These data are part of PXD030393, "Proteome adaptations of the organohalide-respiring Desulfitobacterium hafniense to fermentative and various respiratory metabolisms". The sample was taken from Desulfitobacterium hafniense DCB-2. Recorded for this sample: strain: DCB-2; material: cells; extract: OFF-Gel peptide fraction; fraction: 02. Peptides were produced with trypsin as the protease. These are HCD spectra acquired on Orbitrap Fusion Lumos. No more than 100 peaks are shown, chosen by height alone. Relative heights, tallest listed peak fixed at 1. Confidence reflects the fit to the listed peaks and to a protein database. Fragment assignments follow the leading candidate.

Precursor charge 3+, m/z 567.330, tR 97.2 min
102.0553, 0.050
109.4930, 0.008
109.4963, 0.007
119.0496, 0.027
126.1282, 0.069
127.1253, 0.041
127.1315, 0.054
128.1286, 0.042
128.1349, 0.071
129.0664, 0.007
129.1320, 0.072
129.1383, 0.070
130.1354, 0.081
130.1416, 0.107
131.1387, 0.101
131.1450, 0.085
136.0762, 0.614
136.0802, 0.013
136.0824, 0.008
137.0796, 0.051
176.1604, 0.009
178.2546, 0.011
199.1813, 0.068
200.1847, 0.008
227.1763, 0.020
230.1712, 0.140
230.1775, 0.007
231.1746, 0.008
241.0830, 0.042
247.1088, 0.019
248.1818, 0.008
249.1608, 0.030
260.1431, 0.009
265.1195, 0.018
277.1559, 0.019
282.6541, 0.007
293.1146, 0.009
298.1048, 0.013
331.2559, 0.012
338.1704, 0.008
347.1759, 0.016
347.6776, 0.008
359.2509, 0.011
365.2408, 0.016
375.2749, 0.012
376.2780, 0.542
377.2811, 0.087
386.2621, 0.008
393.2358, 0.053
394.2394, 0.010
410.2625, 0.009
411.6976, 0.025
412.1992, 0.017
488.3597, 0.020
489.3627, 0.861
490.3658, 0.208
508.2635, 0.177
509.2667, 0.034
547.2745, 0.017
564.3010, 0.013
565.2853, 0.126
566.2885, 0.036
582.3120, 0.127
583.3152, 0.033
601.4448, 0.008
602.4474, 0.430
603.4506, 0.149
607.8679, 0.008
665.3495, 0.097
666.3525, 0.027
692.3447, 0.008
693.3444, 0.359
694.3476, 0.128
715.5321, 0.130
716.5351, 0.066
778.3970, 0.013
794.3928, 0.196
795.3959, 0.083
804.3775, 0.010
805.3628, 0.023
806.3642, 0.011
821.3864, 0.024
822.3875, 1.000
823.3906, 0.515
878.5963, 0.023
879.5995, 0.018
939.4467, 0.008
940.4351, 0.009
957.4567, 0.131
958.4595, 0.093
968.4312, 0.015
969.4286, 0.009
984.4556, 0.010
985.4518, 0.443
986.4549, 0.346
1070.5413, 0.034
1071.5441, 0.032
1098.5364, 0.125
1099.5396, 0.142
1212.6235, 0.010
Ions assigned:
376.2780 y1 +K[TMT6plex]
489.3627 y2 +L
602.4474 y3 +I
715.5321 y4 +L
878.5963 y5 +Y
393.2358 b1 +[TMT6plex]-Y
508.2635 b2 +D
565.2853 b3 +G
693.3444 b4 +Q
822.3875 b5 +E
985.4518 b6 +Y
1098.5364 b7 +L
359.2509 y1-NH3
547.2745 b3-H2O
804.3775 b5-H2O
805.3628 b5-NH3
968.4312 b6-NH3
365.2408 a1
665.3495 a4
794.3928 a5
957.4567 a6
1070.5413 a7
199.1813 internal-LI-CO
227.1763 internal-LI
249.1608 internal-YL-CO
265.1195 internal-EY-CO
277.1559 internal-YL
293.1146 internal-EY
102.0553 E immonium
136.0762 Y immonium
230.1712 cleaved tag
126.1282 reporter
127.1253 reporter
127.1315 reporter
128.1286 reporter
128.1349 reporter
129.1320 reporter
129.1383 reporter
130.1354 reporter
130.1416 reporter
131.1387 reporter
131.1450 reporter
137.0796 Y immonium isotope
200.1847 internal-LI-CO isotope
231.1746 cleaved tag isotope
377.2811 y1 isotope
394.2394 b1 isotope
490.3658 y2 isotope
509.2667 b2 isotope
566.2885 b3 isotope
603.4506 y3 isotope
666.3525 a4 isotope
694.3476 b4 isotope
716.5351 y4 isotope
795.3959 a5 isotope
806.3642 b5-NH3 isotope
823.3906 b5 isotope
879.5995 y5 isotope
958.4595 a6 isotope
969.4286 b6-NH3 isotope
986.4549 b6 isotope
1071.5441 a7 isotope
1099.5396 b7 isotope
Putative IDs:
  [TMT6plex]-YDGQEYLILK[TMT6plex] [0.99]
Modified residues: a TMT 6/10/11-plex tag on the N-terminus and a TMT 6/10/11-plex tag on K10
Theoretical neutral mass: 1698.9598 Da
Share of listed intensity explained: 93%
Cleavages seen: 9 of 9
Source protein: Co-chaperonin GroES (groES, B8FNT6)
Species: Desulfitobacterium hafniense
Observed mass: 1698.968 Da